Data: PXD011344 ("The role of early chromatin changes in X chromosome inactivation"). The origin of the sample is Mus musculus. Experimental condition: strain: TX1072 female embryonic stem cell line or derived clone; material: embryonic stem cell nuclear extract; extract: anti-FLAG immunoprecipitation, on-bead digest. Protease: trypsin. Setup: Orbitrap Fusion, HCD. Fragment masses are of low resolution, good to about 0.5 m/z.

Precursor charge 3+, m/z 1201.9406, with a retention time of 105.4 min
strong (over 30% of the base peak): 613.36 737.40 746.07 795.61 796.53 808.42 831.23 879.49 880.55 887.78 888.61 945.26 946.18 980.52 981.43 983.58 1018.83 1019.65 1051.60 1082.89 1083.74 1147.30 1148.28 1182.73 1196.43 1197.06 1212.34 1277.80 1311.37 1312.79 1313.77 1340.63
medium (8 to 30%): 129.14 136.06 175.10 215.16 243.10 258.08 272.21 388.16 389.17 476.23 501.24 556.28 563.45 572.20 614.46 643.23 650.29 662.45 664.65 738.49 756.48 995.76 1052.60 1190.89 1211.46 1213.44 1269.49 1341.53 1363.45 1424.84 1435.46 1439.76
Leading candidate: EIVRDIKEKLCYVALDFEQEMATAASSSSLEK (secure)
Elemental formula: C156H255N39O54S2; Calculated monoisotopic mass: 3602.7848 Da; Intensity explained: 54%; Bonds covered: 22 of 31; Stretches of unproven order: E1-I2, V3-D5, I6-E8, E18-Q19, S29-K32
Matched peaks: [(129.14, "y1-18"), (136.06, "immonium Y"), (215.16, "a2"), (243.10, "b2"), (476.23, "y4"), (556.28, "b9^2"), (563.45, "y5"), (613.36, "b5"), (614.46, "b5 isotope"), (650.29, "y6"), (664.65, "b11^2"), (737.40, "y7"), (738.49, "y7 isotope"), (746.07, "b12^2"), (795.61, "b13^2"), (808.42, "y8"), (831.23, "b14^2"), (879.49, "y9"), (887.78, "b15^2"), (945.26, "b16^2"), (980.52, "y10"), (983.58, "b8"), (1018.83, "b17^2"), (1051.60, "y11"), (1052.60, "y11 isotope"), (1147.30, "b19^2"), (1182.73, "y12"), (1190.89, "y22^2"), (1211.46, "b20^2"), (1311.37, "y24^2"), (1312.79, "b22^2"), (1363.45, "b23^2"), (1439.76, "y14 or y26^2")]